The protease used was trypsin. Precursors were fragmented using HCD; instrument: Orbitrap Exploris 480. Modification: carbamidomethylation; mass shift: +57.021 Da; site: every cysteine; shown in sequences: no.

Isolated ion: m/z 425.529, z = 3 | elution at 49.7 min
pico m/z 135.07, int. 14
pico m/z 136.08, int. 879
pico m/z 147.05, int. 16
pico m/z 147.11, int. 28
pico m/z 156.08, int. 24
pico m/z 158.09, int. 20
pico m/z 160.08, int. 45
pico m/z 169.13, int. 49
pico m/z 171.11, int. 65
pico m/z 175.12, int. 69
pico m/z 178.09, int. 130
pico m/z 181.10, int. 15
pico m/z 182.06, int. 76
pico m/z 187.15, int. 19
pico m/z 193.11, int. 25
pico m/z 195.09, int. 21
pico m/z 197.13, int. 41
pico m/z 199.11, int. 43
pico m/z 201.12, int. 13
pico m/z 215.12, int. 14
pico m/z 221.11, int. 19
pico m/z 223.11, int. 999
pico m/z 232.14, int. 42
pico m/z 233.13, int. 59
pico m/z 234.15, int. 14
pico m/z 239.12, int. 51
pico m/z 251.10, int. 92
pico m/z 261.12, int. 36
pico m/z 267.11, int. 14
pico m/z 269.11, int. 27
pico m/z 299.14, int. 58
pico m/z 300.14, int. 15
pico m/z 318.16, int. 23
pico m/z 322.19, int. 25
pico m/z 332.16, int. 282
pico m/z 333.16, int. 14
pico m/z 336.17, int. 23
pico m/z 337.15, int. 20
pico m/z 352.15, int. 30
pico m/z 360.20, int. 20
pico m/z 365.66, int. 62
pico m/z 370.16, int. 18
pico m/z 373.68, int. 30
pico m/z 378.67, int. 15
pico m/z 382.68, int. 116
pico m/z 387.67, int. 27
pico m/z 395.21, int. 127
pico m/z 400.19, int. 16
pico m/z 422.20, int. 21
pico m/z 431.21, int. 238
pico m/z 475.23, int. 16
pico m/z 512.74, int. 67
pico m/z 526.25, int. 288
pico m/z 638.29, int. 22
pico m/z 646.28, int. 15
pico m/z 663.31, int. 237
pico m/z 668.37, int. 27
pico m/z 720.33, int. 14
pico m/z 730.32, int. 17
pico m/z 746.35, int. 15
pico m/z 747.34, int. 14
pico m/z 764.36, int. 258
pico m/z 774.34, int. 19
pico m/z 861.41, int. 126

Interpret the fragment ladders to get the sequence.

The neutral mass of the precursor (m/z 425.529, 3+) is 1273.565 Da.

Starting from water plus a proton (19.018), the y series reads from the C-terminus:
y1 175.12: +156.10 = R
y2 232.14: +57.02 = G
y3 395.21: +163.07 = Y
y4 526.25: +131.04 = M
y5 663.31: +137.06 = H
y6 764.36: +101.05 = T
y7 861.41: +97.05 = P
What remains between the final y ion and the whole peptide (MH+)? 413.16 = an unread stretch

Reading, N- to C-terminus: [413.16]PTHMYGR (unresolved stretches are given as masses).

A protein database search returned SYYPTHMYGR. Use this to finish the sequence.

SYY weighs 413.159, for the gap of 413.16.
Peptide mass: 1273.555 Da (calculated).

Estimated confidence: 0.99
Annotation: {"136.08": "imm Y", "158.09": "y1-NH3", "171.11": "int PT-CO", "175.12": "y1", "181.10": "int PT-H2O", "199.11": "int PT", "215.12": "y2-NH3", "221.11": "int TH-H2O", "223.11": "a2", "232.14": "y2", "233.13": "int YP-CO", "239.12": "int TH", "251.10": "b2", "261.12": "int YP", "269.11": "int HM", "318.16": "int PTH-H2O", "332.16": "y5^2", "336.17": "int PTH", "370.16": "int THM", "373.68": "y6-H2O^2", "382.68": "y6^2", "395.21": "y3", "422.20": "y7-H2O^2", "431.21": "y7^2", "512.74": "y8^2", "526.25": "y4", "646.28": "y5-NH3", "663.31": "y5", "746.35": "y6-H2O", "764.36": "y6", "861.41": "y7"}